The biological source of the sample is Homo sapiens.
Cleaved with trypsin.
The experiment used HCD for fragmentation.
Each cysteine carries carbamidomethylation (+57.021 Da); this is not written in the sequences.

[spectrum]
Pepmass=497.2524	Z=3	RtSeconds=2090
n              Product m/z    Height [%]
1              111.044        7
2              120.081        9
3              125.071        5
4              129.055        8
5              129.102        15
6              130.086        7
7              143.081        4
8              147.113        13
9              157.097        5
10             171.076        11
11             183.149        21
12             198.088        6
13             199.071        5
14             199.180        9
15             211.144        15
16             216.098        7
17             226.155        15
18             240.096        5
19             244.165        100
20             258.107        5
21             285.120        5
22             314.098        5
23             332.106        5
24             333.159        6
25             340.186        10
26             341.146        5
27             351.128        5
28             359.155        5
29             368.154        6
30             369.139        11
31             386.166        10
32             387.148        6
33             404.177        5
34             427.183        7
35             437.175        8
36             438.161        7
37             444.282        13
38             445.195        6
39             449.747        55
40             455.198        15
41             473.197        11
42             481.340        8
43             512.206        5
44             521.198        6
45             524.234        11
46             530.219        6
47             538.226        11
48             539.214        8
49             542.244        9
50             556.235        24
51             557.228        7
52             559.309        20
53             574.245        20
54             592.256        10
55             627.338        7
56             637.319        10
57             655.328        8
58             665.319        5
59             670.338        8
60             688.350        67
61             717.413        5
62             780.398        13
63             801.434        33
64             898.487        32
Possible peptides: {"QSSTSTPLEDSIPK": "very strong"}
Chemical formula: C62H104N16O26; Mass error: +3.1 ppm; Backbone bonds with an ion: 9 of 13; Protein: Kinesin-like protein KIF6 (KIF6, Q6ZMV9); Order not fixed by the main ion series: Q1-S2, S3-T4, S5-T6, S11-I12
Ion assignments: 129.10 y1-H2O, 130.09 y1-NH3, 147.11 y1, 183.15 internal-PL-CO, 198.09 b2-H2O, 199.07 b2-NH3, 211.14 internal-PL, 216.10 b2, 226.16 y2-H2O, 244.17 y2, 285.12 b3-H2O, 314.10 internal-EDS-H2O, 332.11 internal-EDS, 340.19 internal-PLE, 386.17 b4-H2O, 387.15 b4-NH3, 404.18 b4, 444.28 y4, 445.20 internal-LEDS, 449.75 y8²⁺, 473.20 b5-H2O, 542.24 internal-PLEDS, 559.31 y5, 574.25 b6-H2O, 592.26 b6, 655.33 internal-PLEDSI, 670.34 y6-H2O, 688.35 y6, 801.43 y7, 898.49 y8